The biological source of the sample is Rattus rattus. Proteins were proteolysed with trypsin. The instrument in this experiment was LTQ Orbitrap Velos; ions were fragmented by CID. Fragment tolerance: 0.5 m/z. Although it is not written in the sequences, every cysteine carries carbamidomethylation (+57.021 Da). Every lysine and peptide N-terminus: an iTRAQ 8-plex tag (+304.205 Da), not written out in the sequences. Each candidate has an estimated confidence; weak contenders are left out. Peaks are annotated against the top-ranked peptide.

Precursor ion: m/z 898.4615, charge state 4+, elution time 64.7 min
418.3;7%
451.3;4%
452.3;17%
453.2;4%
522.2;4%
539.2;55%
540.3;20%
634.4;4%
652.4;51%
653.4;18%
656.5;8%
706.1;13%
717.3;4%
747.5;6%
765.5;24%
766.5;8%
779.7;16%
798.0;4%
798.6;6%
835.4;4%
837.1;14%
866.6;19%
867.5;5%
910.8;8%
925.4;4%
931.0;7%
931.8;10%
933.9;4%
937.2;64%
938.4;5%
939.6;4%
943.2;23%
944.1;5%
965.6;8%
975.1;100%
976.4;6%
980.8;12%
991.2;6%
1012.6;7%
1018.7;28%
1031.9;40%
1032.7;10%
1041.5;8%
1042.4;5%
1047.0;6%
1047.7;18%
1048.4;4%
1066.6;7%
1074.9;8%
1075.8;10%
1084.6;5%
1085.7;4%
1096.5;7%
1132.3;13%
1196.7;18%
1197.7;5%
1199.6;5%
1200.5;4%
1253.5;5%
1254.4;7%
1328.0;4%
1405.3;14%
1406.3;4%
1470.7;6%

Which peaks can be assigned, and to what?
  452.3 y3
  539.2 y4
  652.4 y5
  765.5 y6
  866.6 y7
  1084.6 y9
  1199.6 y10
  418.3 b1
  656.5 b6^2
  706.1 b7^2
  779.7 b8^2
  837.1 b9^2
  910.8 b10^2
  975.1 b11^2
  1031.9 b12^2
  1132.3 b14^2
  1196.7 b15^2
  1254.4 b16^2
  634.4 y5-18
  747.5 y6-18
  453.2 y3 isotope
  540.3 y4 isotope
  653.4 y5 isotope
  766.5 y6 isotope
  867.5 y7 isotope
  1085.7 y9 isotope
  1200.5 y10 isotope

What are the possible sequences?
IAENFKVFDFELSNEDM[+15.9949]ATLLSYNR
Reliability: 99%
Runners-up: none found

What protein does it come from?
Aldo-keto reductase family 1 member B1 (Akr1b1, P07943, Rattus norvegicus), residues 270 to 294 (shared; other genes: 1).